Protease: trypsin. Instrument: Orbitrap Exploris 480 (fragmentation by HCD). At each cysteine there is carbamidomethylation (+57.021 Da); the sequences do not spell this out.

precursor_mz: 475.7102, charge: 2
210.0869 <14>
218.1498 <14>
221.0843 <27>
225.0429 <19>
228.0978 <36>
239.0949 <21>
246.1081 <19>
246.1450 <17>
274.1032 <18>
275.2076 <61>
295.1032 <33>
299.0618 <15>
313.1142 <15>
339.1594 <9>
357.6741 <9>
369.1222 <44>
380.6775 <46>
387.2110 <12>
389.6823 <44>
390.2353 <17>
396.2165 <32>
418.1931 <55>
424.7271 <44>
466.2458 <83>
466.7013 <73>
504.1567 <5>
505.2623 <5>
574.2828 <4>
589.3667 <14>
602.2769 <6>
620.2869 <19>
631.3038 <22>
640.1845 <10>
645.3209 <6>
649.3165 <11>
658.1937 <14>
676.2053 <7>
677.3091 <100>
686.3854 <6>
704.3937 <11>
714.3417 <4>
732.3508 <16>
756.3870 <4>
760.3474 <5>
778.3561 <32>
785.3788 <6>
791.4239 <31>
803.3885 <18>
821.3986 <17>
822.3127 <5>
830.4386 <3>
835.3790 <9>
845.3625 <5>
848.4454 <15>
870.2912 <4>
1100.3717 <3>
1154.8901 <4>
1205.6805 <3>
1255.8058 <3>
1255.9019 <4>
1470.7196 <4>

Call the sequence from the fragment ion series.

With m/z 475.7102 and charge 2+, the precursor has a neutral mass of 949.406 Da.

y series, C-terminal end first, starting from the mass of water plus a proton (19.018):
y2 275.2076: +256.1898 = maybe K + K
y3 390.2353: +115.0277 = D
y4 505.2623: +115.0270 = D
y5 620.2869: +115.0246 = maybe D
y6 677.3091: +57.0222 = G
y7 778.3561: +101.0470 = T
y8 835.3790: +57.0229 = G
MH+ - last y ion: 115.03 = D

b ladder as read from the N-terminus, with a proton (1.007) as the base:
b? 274.1032: +273.0959 = a gap, perhaps C(+57.02) + L/I, or S + W
b? 676.2053: +402.1021 = residues not identified by this step
From the last b ion up to MH+ less water: 256.20 = maybe K + K

So far the sequence reads DGTG[gap 115.0246]DD[gap 256.1898], with masses in place of the unread parts.

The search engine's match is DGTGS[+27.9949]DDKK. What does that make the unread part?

The gap of 115.0246 is S[+27.9949], calculated 115.027.
The gap of 256.1898 is KK, calculated 256.190.
The peptide's calculated mass is 949.399 Da.

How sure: 90%
Identified fragments:
m/z 246.1081: a3
m/z 274.1032: b3
m/z 275.2076: y2
m/z 313.1142: b4-H2O
m/z 339.1594: y6++
m/z 380.6775: y7-H2O++
m/z 389.6823: y7++
m/z 390.2353: y3
m/z 418.1931: y8++
m/z 466.7013: prec-H2O++
m/z 505.2623: y4
m/z 602.2769: y5-H2O
m/z 620.2869: y5
m/z 658.1937: b7-H2O
m/z 676.2053: b7
m/z 677.3091: y6
m/z 760.3474: y7-H2O
m/z 778.3561: y7
m/z 835.3790: y8